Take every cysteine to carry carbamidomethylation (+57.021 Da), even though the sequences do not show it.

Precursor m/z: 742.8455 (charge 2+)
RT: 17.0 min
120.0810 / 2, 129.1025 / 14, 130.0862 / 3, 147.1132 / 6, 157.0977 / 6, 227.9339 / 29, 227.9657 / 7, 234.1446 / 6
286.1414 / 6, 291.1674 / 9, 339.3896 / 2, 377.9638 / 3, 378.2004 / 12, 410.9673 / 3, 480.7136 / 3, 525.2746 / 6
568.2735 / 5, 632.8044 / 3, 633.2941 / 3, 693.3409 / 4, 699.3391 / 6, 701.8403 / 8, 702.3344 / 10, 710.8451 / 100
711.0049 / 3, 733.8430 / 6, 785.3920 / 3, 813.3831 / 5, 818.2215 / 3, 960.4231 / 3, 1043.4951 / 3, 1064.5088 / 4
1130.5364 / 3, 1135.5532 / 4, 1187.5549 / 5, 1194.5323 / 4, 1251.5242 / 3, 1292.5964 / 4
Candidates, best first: {"GVEAARDNM(ox)FSGSK": "very strong, 99%"}
Modifications: oxidation on M9
Calculated mass: 1483.6725 Da
Precursor mass error: +2.6 ppm
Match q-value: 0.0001
Observed mass: 1483.676 Da
Order not shown by the fragments: G1-V2, A4-D7
Annotation: y1 = 147.1132; y2 = 234.1446; y3 = 291.1674; y4 = 378.2004; y5 = 525.2746; b2 = 157.0977; b3 = 286.1414; b7 = 699.3391; b8 = 813.3831; b9 = 960.4231; b9²⁺ = 480.7136; b11 = 1194.5323; b12 = 1251.5242; y1-NH3 = 130.0862; y10-CH4SO = 1064.5088; y11-CH4SO = 1135.5532; b10-CH4SO = 1043.4951; b12-CH4SO = 1187.5549; a2 = 129.1025; a8 = 785.3920; parent-CH4SO²⁺ = 710.8451; parent-H2O²⁺ = 733.8430; imm. F = 120.0810

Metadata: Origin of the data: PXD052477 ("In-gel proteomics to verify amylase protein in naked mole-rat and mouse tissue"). The study's record names Mus musculus and Heterocephalus glaber. The sample: extract: in-gel tryptic digest. For digestion, trypsin was used. The instrument in this experiment was Orbitrap Exploris 480; ions were fragmented by HCD.